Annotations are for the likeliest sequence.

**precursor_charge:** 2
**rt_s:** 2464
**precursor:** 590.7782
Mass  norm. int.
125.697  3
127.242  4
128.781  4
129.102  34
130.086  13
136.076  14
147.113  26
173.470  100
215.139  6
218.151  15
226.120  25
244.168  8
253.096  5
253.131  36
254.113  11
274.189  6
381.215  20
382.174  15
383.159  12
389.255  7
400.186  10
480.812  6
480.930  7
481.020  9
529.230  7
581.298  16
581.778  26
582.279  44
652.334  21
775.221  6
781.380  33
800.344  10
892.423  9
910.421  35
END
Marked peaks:
- y_1-H2O, 129.10
- y_1-NH3, 130.09
- imm(Y), 136.08
- y_1, 147.11
- y_2, 218.15
- b_2-H2O, 253.13
- b_2-NH3, 254.11
- y_3, 381.22
- b_3-H2O, 382.17
- b_3-NH3, 383.16
- b_3, 400.19
- b_4, 529.23
- y_5, 581.30
- p-H2O++, 581.78
- y_6, 652.33
- y_7, 781.38
- b_7, 800.34
- y_8-H2O, 892.42
- y_8, 910.42
ID: (fo)-NKEEAAEYAK 0.90
PTMs: formylation on the N-terminus; Chemical formula: C50H77N13O20; Intensity explained: 60%; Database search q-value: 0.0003; Protein match: Small ribosomal subunit protein eS6 (RPS6, P62753); Position in protein: 202-211; Species: Homo sapiens; Order not fixed by the main ion series: N1-K2, A6-E7

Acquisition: The sample comes from Homo sapiens. The sample: material: immortalized podocytes, streptavidin pulldown; treatment: BioID bait Rac1; genotype: wild type. Enzymatic digestion was performed using trypsin. The data come from Orbitrap Fusion.